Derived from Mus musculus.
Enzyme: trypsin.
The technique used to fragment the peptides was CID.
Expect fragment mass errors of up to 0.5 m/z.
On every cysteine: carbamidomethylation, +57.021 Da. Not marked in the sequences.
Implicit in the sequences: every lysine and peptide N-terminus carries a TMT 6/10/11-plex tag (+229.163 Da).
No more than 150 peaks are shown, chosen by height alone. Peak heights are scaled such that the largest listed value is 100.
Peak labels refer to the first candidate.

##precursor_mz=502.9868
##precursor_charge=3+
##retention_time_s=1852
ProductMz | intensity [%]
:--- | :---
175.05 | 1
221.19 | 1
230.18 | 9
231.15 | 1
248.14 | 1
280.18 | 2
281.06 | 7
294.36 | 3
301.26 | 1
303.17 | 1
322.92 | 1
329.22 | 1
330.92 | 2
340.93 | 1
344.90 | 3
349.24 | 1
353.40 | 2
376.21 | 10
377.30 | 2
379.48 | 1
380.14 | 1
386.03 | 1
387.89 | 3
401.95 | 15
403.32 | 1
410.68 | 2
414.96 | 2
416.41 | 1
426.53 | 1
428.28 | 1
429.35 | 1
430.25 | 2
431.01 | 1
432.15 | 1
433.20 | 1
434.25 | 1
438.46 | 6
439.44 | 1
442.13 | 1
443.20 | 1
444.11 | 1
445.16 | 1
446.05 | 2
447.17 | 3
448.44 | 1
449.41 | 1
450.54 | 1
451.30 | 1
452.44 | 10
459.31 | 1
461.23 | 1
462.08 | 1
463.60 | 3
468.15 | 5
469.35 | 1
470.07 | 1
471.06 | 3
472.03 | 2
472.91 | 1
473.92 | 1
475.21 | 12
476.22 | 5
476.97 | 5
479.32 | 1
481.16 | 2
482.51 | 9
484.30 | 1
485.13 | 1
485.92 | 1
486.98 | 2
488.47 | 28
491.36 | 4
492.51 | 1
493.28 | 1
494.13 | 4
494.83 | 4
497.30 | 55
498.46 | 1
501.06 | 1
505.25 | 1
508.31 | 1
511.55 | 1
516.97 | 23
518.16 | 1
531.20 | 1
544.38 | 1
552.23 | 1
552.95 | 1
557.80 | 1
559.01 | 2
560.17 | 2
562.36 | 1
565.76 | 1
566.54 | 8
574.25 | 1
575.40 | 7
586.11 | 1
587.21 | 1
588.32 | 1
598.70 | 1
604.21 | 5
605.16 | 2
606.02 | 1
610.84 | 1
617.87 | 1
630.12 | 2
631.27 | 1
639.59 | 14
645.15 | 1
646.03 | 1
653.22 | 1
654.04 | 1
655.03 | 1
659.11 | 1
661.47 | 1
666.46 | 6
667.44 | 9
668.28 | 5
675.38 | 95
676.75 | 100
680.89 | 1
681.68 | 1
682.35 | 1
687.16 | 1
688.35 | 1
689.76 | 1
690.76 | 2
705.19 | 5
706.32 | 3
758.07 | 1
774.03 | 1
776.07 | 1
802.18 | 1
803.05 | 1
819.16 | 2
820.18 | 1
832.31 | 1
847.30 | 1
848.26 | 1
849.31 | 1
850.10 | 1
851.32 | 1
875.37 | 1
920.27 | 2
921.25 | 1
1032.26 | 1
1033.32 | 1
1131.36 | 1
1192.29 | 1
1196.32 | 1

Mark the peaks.
y1 (376.21) | y2 (475.21) | y3 (604.21) | y4 (705.19) | y4 2+ (353.40) | b4 2+ (452.44) | b5 2+ (516.97) | b6 2+ (566.54) | b3 2+ or y5-NH3 2+ (401.95) | parent-H2O 3+ (497.30) | y1 M+1 (377.30) | y2 M+1 (476.22) | y3 M+1 (605.16)

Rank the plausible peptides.
KTNTEVK
Confidence: 99%

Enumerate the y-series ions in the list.
y1, y2, y3 and y4.

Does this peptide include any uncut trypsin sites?
1 in total, after K1.

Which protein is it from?
Thymosin beta 15b like (Tmsb15l, Q8C0W0), residues 20 to 26; it is shared, with other genes numbering 2.

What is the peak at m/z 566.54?
The peak at m/z 566.54 is the ion b6 2+, which here means the first 6 residues (KTNTEV), charge 2+.